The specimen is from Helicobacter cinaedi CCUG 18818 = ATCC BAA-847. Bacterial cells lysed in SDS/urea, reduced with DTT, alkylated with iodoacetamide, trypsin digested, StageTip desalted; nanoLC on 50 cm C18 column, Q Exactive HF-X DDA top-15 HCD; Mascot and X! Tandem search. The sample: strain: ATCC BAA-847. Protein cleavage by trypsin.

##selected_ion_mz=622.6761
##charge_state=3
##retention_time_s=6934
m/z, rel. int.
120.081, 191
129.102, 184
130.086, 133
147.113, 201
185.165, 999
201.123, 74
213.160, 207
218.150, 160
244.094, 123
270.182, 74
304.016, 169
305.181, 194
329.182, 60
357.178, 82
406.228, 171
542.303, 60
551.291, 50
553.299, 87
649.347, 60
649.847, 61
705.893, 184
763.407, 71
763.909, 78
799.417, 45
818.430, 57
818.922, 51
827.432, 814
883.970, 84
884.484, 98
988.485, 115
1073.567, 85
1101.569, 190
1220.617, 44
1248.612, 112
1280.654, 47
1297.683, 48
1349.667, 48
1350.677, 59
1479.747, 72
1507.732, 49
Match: VIGADIVDRFNLFTSAK
Chance of being right: 99%
Close rivals: none close
Modified residues: none | Monoisotopic mass: 1865.0047 Da | Intensity explained: 79% | Cleavages seen: 12 of 16 | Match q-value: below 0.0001 | Residues the ladder does not order: V7-D8, R9-L12
Fragment matches:
mz,ion
185.165,a2
827.432,y15++
213.160,b2
147.113,y1
305.181,y3
120.081,Imm-F
705.893,y12++
129.102,y1-H2O
406.228,y4
218.150,y2
130.086,y1-NH3
244.094,internal GAD
553.299,y5
883.970,y16++
357.178,internal IGAD
763.909,y13++ isotope
270.182,b3
201.123,y2-NH3
763.407,y13++
649.847,y11++ isotope
542.303,y9++
649.347,y11++
818.430,y15-H2O++
818.922,y15-NH3++
1297.683,y11
1280.654,y11-NH3